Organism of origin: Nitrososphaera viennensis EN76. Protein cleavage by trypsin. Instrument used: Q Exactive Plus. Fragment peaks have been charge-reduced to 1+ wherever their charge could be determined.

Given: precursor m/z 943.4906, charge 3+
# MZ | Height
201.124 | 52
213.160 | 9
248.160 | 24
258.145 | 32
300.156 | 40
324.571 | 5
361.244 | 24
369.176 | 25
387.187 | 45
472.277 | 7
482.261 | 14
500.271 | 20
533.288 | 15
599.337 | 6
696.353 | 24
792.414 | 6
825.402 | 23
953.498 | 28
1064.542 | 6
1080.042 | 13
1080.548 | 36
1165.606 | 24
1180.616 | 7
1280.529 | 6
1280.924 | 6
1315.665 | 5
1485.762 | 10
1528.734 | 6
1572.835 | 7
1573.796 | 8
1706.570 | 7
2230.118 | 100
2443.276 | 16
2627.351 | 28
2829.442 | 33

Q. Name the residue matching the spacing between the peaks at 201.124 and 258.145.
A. The two peaks differ by 57.021; this matches glycine (G), residue mass 57.021.

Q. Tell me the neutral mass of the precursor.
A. 2827.450 Da, from (m/z − 1.00728) × 3.

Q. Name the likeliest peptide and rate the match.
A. SIGELVASKLEESGFTVQKEYGDLTK (very high)

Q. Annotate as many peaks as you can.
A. y2+ = 248.160 | y3+ = 361.244 | y5+ = 533.288 | y6+ = 696.353 | y7+ = 825.402 | y8+ = 953.498 | y10+ = 1180.616 | y13+ = 1485.762 | y19++ = 1080.042 | y20+ = 2230.118 | b2+ = 201.124 | b3+ = 258.145 | b4+ = 387.187 | b5+ = 500.271 | b6+ = 599.337 | b4-H2O+ = 369.176 | b5-H2O+ = 482.261 | a5+ = 472.277 | int LV = 213.160 | int IGE = 300.156

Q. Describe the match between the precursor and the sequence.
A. The theoretical value, m/z 943.4903, yields a relative error of +0.3 ppm.

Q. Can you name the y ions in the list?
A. y2, y3, y5, y6, y7, y8, y10, y13, y19 and y20.

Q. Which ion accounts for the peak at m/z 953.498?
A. mz=953.498; ion=y8+; description=the last 8 residues (KEYGDLTK), charge 1+

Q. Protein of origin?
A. Peptide/opine/nickel ABC uptake transporter, substrate-binding protein (NVIE_016160, A0A060HK31), residues 230 to 255.